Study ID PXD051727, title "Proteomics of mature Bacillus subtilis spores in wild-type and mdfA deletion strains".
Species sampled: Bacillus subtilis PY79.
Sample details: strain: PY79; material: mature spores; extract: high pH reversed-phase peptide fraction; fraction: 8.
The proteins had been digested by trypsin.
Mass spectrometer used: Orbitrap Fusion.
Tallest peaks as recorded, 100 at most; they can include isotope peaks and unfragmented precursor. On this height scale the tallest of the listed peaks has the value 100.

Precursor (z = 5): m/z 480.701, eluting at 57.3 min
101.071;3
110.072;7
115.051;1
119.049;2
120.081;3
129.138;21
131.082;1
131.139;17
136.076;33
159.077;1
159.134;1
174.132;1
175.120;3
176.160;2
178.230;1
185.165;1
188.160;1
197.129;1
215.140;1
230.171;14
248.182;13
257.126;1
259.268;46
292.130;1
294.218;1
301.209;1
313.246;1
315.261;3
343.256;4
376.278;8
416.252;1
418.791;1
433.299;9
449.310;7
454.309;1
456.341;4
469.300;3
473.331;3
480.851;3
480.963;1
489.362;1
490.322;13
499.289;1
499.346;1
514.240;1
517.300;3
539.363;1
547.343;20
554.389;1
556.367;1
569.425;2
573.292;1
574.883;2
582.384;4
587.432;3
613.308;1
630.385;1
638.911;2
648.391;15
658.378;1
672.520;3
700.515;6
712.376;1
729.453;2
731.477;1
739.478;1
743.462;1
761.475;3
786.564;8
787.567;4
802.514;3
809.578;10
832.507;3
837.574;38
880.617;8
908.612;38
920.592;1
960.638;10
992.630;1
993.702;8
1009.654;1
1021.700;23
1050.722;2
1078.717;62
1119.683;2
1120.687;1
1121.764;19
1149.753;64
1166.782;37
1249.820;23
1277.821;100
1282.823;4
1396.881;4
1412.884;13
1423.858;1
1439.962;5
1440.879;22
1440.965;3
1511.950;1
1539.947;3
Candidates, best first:
1) (+229.16)-K(+229.16)IHALGAQYVVITGGGK(+229.16) (prob. 99%)
Mods: a TMT 6/10/11-plex tag on the N-terminus, a TMT 6/10/11-plex tag on K1 and a TMT 6/10/11-plex tag on K17 | Formula: C102[13C]12H190N25[15N]3O27 | Share of listed intensity explained: 74% | Protein: Pyridoxine kinase (pdxK, P39610) | Location: 166-182 | Species: Bacillus subtilis
Marked peaks: {"101.071": "imm Q", "110.072": "imm H", "115.051": "internal GG", "129.138": "reporter ion", "131.082": "internal TG-CO", "131.139": "reporter ion", "136.076": "imm Y", "159.077": "internal TG", "197.129": "internal IT-H2O", "215.140": "internal IT", "230.171": "cleaved tag", "257.126": "internal GAQ", "292.130": "internal QY", "294.218": "b1 2+", "376.278": "y1", "433.299": "y2", "490.322": "y3", "547.343": "y4", "587.432": "b1", "630.385": "y5-H2O", "648.391": "y5", "672.520": "a2", "700.515": "b2", "743.462": "y6-H2O", "761.475": "y6", "809.578": "a3", "837.574": "b3", "880.617": "a4", "908.612": "b4", "993.702": "a5", "1021.700": "b5", "1050.722": "a6", "1078.717": "b6", "1121.764": "a7", "1149.753": "b7", "1249.820": "a8", "1277.821": "b8", "1412.884": "a9", "1423.858": "b9-NH3", "1440.879": "b9", "1511.950": "a10", "1539.947": "b10"}